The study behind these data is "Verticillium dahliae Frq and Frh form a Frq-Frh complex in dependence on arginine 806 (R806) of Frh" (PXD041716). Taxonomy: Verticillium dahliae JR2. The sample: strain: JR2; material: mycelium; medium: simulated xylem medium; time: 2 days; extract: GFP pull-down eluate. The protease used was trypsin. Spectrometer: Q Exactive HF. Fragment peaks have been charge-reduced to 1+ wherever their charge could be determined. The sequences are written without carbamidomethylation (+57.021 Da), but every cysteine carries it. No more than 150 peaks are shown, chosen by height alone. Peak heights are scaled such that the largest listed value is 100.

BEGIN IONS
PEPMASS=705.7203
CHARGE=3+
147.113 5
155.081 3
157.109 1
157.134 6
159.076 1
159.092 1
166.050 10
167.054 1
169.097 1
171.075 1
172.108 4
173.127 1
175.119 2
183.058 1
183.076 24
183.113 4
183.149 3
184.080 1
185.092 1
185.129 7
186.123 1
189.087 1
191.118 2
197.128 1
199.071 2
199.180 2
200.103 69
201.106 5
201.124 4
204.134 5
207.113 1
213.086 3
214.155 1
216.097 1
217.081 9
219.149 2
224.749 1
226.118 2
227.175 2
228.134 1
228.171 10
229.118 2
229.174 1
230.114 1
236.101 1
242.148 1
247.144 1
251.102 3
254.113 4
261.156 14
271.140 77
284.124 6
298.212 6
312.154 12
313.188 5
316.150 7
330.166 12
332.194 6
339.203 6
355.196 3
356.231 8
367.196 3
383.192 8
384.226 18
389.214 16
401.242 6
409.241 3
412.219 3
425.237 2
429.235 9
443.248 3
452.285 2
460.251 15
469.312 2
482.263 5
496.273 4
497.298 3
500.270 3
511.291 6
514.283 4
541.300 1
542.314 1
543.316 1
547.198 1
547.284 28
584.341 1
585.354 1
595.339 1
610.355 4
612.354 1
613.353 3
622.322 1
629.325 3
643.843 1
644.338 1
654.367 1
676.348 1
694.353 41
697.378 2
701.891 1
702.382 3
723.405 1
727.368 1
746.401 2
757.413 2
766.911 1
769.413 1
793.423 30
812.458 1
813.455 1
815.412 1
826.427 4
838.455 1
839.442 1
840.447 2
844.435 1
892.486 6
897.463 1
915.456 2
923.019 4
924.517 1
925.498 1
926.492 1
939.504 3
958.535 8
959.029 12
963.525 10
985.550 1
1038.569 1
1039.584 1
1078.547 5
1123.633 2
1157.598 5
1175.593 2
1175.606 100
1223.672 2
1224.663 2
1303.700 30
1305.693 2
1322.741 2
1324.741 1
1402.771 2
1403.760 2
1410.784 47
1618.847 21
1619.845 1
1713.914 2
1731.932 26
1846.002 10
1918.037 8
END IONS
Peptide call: AQAILSEVKPDAVVFSAGAGGK [0.99]
Theoretical neutral mass: 2114.1372 Da; Error: +0.9 ppm; Matched intensity: 79%; Precursor neutral mass: 2114.139 Da
Fragment assignments: 147.113 y1 | 157.134 internal AI-CO | 159.076 internal SA | 172.108 a2 | 173.127 internal LS-CO | 183.076 b2-NH3 | 183.113 internal LS-H2O | 184.080 b2-NH3 M+1 | 185.092 internal PD-CO | 185.129 internal AI | 186.123 y2-H2O | 189.087 internal SE-CO | 199.071 internal SE-H2O | 199.180 internal IL-CO | 200.103 b2 | 201.106 b2 M+1 | 201.124 internal LS | 204.134 y2 | 213.086 internal PD | 216.097 internal SAG | 217.081 internal SE | 219.149 internal VF-CO | 227.175 internal IL | 228.171 internal VK | 229.118 internal EV | 229.174 internal VK M+1 | 247.144 internal VF | 254.113 b3-NH3 | 261.156 y3 | 271.140 b3 | 284.124 internal PDA | 298.212 internal AIL | 312.154 internal LSE-H2O | 313.188 internal QAI | 316.150 internal SEV | 330.166 internal LSE | 332.194 y4 | 356.231 a4 | 367.196 b4-NH3 | 383.192 internal PDAV | 384.226 b4 | 389.214 y5 | 412.219 internal KPDA | 429.235 internal LSEV | 443.248 internal ILSE | 460.251 y6 | 482.263 y11^2 | 547.284 y7 | 584.341 b6 | 643.843 y14-NH3^2 | 676.348 y8-H2O | 694.353 y8 | 701.891 y15^2 | 757.413 y16-H2O^2 | 793.423 y9 | 812.458 b8 | 892.486 y10 | 923.019 y19^2 | 958.535 y20^2 | 959.029 y20^2 M+1 | 963.525 y11 | 1078.547 y12 | 1157.598 y13-H2O | 1175.606 y13 | 1223.672 b12 | 1303.700 y14 | 1305.693 b13-NH3 | 1322.741 b13 | 1402.771 y15 | 1618.847 y17 | 1619.845 y17 M+1 | 1713.914 y18-H2O | 1731.932 y18